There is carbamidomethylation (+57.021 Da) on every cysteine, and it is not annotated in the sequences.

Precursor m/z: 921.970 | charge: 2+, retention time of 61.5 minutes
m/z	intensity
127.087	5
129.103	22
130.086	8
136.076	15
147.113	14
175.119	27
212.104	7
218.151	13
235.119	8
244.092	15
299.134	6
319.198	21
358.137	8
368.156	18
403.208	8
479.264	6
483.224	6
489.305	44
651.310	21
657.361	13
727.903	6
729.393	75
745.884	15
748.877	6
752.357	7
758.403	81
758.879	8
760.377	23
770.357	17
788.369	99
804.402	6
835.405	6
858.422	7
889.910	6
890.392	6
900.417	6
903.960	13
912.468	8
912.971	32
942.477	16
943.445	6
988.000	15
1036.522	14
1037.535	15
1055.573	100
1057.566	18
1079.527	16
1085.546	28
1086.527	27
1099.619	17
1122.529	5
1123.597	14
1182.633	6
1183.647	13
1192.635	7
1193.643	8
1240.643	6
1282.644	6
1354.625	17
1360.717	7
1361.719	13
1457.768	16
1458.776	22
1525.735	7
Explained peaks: 147.113 -> y1 +K; 218.151 -> y2 +A; 319.198 -> y3 +T; 489.305 -> y5 +GL; 758.403 -> y8 +PGD; 1055.573 -> y11 +PSL; 1192.635 -> y12 +H; 1360.717 -> y14 +PA; 1457.768 -> y15 +P; 729.393 -> y15++; 212.104 -> b3 +PGG; 299.134 -> b4 +S; 483.224 -> b6 +SP; 651.310 -> b8 +PA; 788.369 -> b9 +H; 1085.546 -> b12 +PSL; 1354.625 -> b15 +PGD; 129.103 -> y1-H2O; 130.086 -> y1-NH3; 368.156 -> b5-H2O; 770.357 -> b9-H2O; 804.402 -> b18-H2O++; 127.087 -> a2; 760.377 -> a9; 912.971 -> parent-H2O++; 235.119 -> int HP; 403.208 -> int PPAH; 1193.643 -> y12 isotope; 1458.776 -> y15 isotope
ID: PGGSSPPAHPSLPGDGLTAK [confident, 99%]
Modifications: none
Elemental formula: C80H127N23O27
Theoretical neutral mass: 1841.9272 Da
Share of listed intensity explained: 65%
Backbone bonds with an ion: 11 of 19
Taxon: Homo sapiens
Precursor neutral mass: 1841.925 Da
Stretches of unproven order: P1-G3, P7-A8, P10-L12, P13-D15, G16-L17

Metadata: This one is from Homo sapiens. The sample: run type: fraction series; strain: HEK293; material: cells; dose: 250 µg peptide; fraction: 06. For digestion, trypsin was used. The experiment used HCD for fragmentation.